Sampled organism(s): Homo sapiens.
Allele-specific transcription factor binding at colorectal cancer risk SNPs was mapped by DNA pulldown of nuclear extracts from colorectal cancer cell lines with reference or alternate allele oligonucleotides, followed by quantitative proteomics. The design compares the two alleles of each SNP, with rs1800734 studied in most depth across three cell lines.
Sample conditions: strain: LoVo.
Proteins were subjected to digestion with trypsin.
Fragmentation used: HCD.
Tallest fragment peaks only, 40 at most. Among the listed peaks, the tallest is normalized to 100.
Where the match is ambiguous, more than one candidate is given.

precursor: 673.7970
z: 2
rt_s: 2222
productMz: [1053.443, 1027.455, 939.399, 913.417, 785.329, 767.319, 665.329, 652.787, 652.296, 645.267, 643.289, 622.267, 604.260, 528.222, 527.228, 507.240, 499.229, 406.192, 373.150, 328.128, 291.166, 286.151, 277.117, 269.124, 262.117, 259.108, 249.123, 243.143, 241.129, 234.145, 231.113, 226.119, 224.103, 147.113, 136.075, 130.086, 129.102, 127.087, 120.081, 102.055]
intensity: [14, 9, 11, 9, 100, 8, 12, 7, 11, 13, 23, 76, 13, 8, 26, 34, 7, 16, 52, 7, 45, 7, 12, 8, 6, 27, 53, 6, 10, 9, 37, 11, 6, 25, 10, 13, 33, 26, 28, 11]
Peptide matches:
#1 [+43.0058]-EFNKYDTDGSK 80%
#2 EFNK[+43.0058]YDTDGSK 15%
Positional isomers that this scan does not fully resolve.
From protein: Actin-related protein 3 (ACTR3, P61158) | Organism: Homo sapiens
Peak labels (best match): 147.113 (y1), 234.145 (y2), 291.166 (y3), 406.192 (y4), 507.240 (y5), 622.267 (y6), 785.329 (y7), 913.417 (y8), 129.102 (y1-H2O), 130.086 (y1-NH3), 604.260 (y6-H2O), 767.319 (y7-H2O), 243.143 (int(NK)), 262.117 (int(FN)), 102.055 (E immonium), 120.081 (F immonium), 136.075 (Y immonium)